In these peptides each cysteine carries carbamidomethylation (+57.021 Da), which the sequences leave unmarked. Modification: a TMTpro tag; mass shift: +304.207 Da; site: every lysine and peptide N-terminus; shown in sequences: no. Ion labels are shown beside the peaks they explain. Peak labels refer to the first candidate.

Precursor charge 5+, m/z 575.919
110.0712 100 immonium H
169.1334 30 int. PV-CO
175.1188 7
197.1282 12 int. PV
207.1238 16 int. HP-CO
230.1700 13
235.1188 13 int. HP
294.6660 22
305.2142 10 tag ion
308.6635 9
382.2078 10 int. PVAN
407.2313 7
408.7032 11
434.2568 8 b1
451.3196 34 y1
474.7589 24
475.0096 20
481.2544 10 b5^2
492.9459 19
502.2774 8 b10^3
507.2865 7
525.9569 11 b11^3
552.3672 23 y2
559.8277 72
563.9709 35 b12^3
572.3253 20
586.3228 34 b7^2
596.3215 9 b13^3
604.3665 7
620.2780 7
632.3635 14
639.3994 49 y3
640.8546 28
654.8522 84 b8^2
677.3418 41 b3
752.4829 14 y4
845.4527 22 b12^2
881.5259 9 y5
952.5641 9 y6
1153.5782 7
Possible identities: {"EQDQRPLHPVANPHAEISTK": "very strong"}
Molecular formula: C113[13C]14H205N33[15N]4O38
Calculated monoisotopic mass: 2874.5597 Da
Explained intensity: 67%
Bond coverage: 15 of 19
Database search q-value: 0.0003
Neutral mass: 2874.559 Da
Residues whose order the peaks leave open: Q2-D3, Q4-R5, P6-L7, P9-V10

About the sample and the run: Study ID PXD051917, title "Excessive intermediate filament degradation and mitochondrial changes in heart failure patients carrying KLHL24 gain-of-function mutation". The material is from Homo sapiens. The proteins were cleaved with trypsin. Fragmentation was carried out by HCD, with Orbitrap Exploris 480 as the instrument.